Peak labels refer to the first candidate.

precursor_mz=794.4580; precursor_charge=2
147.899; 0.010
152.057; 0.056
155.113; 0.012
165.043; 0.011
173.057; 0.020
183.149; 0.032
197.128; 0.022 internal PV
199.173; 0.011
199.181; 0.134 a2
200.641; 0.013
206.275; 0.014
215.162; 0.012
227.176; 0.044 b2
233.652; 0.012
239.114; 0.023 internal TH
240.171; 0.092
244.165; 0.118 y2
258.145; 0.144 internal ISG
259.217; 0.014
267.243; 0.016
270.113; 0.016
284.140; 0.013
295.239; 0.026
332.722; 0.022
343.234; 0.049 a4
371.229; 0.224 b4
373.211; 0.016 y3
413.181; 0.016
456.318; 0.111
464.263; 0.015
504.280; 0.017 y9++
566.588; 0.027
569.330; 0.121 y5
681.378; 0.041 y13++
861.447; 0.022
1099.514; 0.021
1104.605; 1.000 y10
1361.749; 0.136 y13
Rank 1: LISGLPSLTHPVEPK
P(correct): 99%
Theoretical neutral mass: 1586.9032 Da; Matched intensity: 77%; Organism: Mus musculus

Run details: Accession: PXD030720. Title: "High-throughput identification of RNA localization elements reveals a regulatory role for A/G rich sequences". Sample source (organism): Mus musculus. Recorded for this sample: material: RNA pull-down eluate from differentiated neuronal cell lysate; extract: desthiobiotinylated RNA affinity purification. Digestion of the proteins employed trypsin. Mass spectrometer used: Q Exactive HF. Fragments with a clear isotope pattern were recalculated as singly charged ions.